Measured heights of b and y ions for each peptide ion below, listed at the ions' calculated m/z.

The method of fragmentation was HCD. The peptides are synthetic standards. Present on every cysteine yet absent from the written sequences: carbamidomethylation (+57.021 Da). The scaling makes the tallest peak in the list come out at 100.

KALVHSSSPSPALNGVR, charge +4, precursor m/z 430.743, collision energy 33
445.252 100% <y4>
175.119 73% <y1>
497.769 56% <b10 2+>
558.336 50% <y5>
331.209 35% <y3>
405.727 33% <b8 2+>
629.373 24% <y6>
531.290 14% <y16 3+>
546.296 14% <b11 2+>
454.253 13% <b9 2+>
810.447 13% <b8>
581.814 12% <b12 2+>
726.426 12% <y7>
274.187 8% <y2>
363.716 8% <y7 2+>
388.212 6% <b12 3+>
412.292 6% <b4>
200.139 5% <b2>
994.532 5% <b10>
362.211 4% <b7 2+>
549.351 4% <b5>
275.179 3% <b5 2+>
318.695 3% <b6 2+>
425.907 3% <b13 3+>
499.275 3% <y10 2+>
223.130 2% <y4 2+>
279.672 2% <y5 2+>

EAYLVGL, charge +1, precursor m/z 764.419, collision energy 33
364.150 100% <b3>
201.087 29% <b2>
477.234 25% <b4>
288.192 5% <y3>
189.123 4% <y2>
576.303 3% <b5>
132.102 2% <y1>
401.276 2% <y4>
633.324 1% <b6>

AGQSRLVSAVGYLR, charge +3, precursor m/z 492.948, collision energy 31
508.288 100% <y4>
607.356 39% <y5>
765.425 39% <y7>
870.479 36% <b9>
703.399 28% <y13 2+>
610.859 24% <y11 2+>
175.119 18% <y1>
613.342 18% <b6>
674.888 17% <y12 2+>
678.393 13% <y6>
712.410 13% <b7>
451.266 12% <y3>
799.442 11% <b8>
129.066 8% <b2>
500.258 8% <b5>
288.203 7% <y2>
304.182 3% <y5 2+>
250.632 2% <b5 2+>
307.174 2% <b6 2+>
400.225 2% <b8 2+>
435.743 2% <b9 2+>

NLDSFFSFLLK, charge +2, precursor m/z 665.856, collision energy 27
1103.577 100% <y9>
228.134 56% <b2>
988.550 38% <y8>
754.450 33% <y6>
901.518 20% <y7>
607.381 17% <y5>
343.161 13% <b3>
373.281 10% <y3>
147.113 9% <y1>
260.197 9% <y2>
520.349 8% <y4>
430.193 5% <b4>
1216.661 2% <y10>
577.262 1% <b5>

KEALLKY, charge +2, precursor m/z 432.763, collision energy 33
182.081 100% <y1>
310.176 76% <y2>
555.350 48% <b5>
442.266 44% <b4>
258.145 24% <b2>
607.381 24% <y5>
736.424 24% <y6>
423.260 16% <y3>
683.445 16% <b6>
329.182 12% <b3>
536.344 4% <y4>

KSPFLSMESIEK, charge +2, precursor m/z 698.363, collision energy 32
1180.592 100% <y10>
823.387 94% <y7>
936.471 88% <y8>
590.800 85% <y10 2+>
1083.539 45% <y9>
1267.624 36% <y11>
147.113 28% <y1>
216.134 28% <b2>
476.271 27% <y4>
276.155 22% <y2>
736.355 22% <y6>
605.314 18% <y5>
634.316 10% <y11 2+>
1249.613 10% <b11>
1007.487 9% <b9>
389.239 7% <y3>
625.310 6% <b11 2+>
1120.571 6% <b10>
573.340 4% <b5>
920.455 4% <b8>
460.255 3% <b4>
791.412 3% <b7>
313.187 1% <b3>

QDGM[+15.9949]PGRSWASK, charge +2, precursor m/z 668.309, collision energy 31
888.469 100% <y8>
234.145 53% <y2>
546.766 50% <y10 2+>
147.113 33% <y1>
244.093 19% <b2>
301.114 17% <b3>
305.182 17% <y3>
444.738 17% <y8 2+>
448.150 17% <b4>
595.256 17% <b11 2+>
1102.474 17% <b10>
1092.526 14% <y10>
1189.505 11% <b11>
491.261 8% <y4>
604.280 8% <y11 2+>
791.416 6% <y7>
578.293 3% <y5>
1031.436 3% <b9>

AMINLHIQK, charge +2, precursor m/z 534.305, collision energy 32
203.085 100% <b2>
752.441 92% <y6>
865.525 83% <y7>
433.266 60% <y7 2+>
525.314 53% <y4>
147.113 32% <y1>
638.398 31% <y5>
388.255 29% <y3>
498.787 28% <y8 2+>
275.171 23% <y2>
680.355 15% <b6>
376.724 13% <y6 2+>
316.169 11% <b3>
430.212 11% <b4>
793.439 9% <b7>
921.497 7% <b8>
543.296 6% <b5>
996.566 4% <y8>
461.252 3% <b8 2+>
319.703 2% <y5 2+>
397.223 2% <b7 2+>

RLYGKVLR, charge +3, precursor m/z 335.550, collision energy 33
387.271 100% <y3>
175.119 85% <y1>
288.203 75% <y2>
490.277 45% <b4>
270.192 43% <b2>
433.256 23% <b3>
618.372 21% <b5>
572.388 15% <y5>
515.366 11% <y4>
359.224 5% <b6 2+>
258.187 2% <y4 2+>
735.451 2% <y6>
368.229 1% <y6 2+>

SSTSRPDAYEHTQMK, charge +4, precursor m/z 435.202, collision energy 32
136.075 100% <Y immonium>
644.318 74% <y5>
147.113 57% <y1>
507.260 57% <y4>
521.912 50% <y13 3+>
175.071 39% <b2>
322.663 32% <y5 2+>
278.153 27% <y2>
773.361 25% <y6>
488.230 21% <y12 3+>
550.923 21% <y14 3+>
1007.461 18% <y8>
504.234 15% <y8 2+>
610.274 12% <y10 2+>
731.841 12% <y12 2+>
406.212 11% <y3>
519.252 10% <b5>
387.184 9% <y6 2+>
468.716 7% <y7 2+>
782.365 5% <y13 2+>
561.748 4% <y9 2+>
688.325 4% <y11 2+>
936.424 4% <y7>

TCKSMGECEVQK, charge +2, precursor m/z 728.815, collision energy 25
1067.450 100% <y9>
262.086 72% <b2>
598.276 59% <y10 2+>
849.377 47% <y7>
1195.545 38% <y10>
980.418 27% <y8>
678.291 26% <y11 2+>
390.181 25% <b3>
477.213 22% <b4>
275.171 20% <y2>
1182.459 19% <b10>
147.113 18% <y1>
1310.517 17% <b11>
663.313 16% <y5>
608.253 14% <b5>
374.240 11% <y3>
1083.390 10% <b9>
503.282 8% <y4>
794.317 8% <b7>
542.199 6% <b9 2+>
792.356 6% <y6>
591.733 5% <b10 2+>
655.762 4% <b11 2+>
954.348 4% <b8>

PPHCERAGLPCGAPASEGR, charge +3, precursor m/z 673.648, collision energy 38
616.305 100% <y6>
844.386 83% <y16 2+>
961.441 61% <y18 2+>
912.915 59% <y17 2+>
1001.447 55% <y10>
744.363 45% <y8>
904.394 43% <y9>
232.140 42% <y2>
501.227 23% <y10 2+>
308.656 21% <y6 2+>
905.405 19% <b8>
764.370 18% <y15 2+>
519.252 17% <y5>
687.342 16% <y7>
195.113 15% <b2>
175.119 12% <y1>
702.319 12% <b13 2+>
448.215 11% <y4>
699.849 11% <y14 2+>
509.748 8% <b9 2+>
453.206 7% <b8 2+>
666.800 6% <b12 2+>
1018.489 5% <b9>
1171.552 5% <y12>
1242.590 5% <y13>
558.274 2% <b10 2+>
786.364 2% <b15 2+>